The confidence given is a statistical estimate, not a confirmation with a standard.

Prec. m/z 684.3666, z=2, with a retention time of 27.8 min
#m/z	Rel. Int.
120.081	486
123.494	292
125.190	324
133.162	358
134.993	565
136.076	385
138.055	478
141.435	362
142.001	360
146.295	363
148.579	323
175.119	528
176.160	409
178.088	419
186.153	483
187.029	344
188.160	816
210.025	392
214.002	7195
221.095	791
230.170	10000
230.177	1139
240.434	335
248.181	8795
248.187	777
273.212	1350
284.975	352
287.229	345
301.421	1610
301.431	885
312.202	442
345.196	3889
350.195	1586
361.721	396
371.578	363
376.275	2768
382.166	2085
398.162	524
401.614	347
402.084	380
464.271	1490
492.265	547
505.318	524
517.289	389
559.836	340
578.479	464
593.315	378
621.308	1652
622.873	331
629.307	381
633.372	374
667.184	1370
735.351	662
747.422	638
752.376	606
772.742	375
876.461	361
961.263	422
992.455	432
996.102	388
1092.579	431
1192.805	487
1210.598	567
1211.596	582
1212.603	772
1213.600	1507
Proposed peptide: [+229.1629]-DFENQEK[+229.1629], confident
PTMs: a TMT 6/10/11-plex tag on the N-terminus and a TMT 6/10/11-plex tag on K7
Formula: C54[13C]8H96N12[15N]2O20
Explained intensity: 34%
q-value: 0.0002
Measured neutral mass: 1366.719 Da
Interpreted peaks:
- 120.081: immonium F
- 230.170: intact tag
- 345.196: b(1)
- 376.275: y(1)
- 464.271: a(2)
- 492.265: b(2)
- 505.318: y(2)
- 593.315: a(3)
- 621.308: b(3)
- 633.372: y(3)
- 735.351: b(4)
- 747.422: y(4)
- 876.461: y(5)
- 992.455: b(6)

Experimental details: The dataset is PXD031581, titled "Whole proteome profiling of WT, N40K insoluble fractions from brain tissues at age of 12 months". Derived from Mus musculus. The enzyme used for digestion was trypsin. Acquisition details: instrument Q Exactive HF, fragmentation HCD.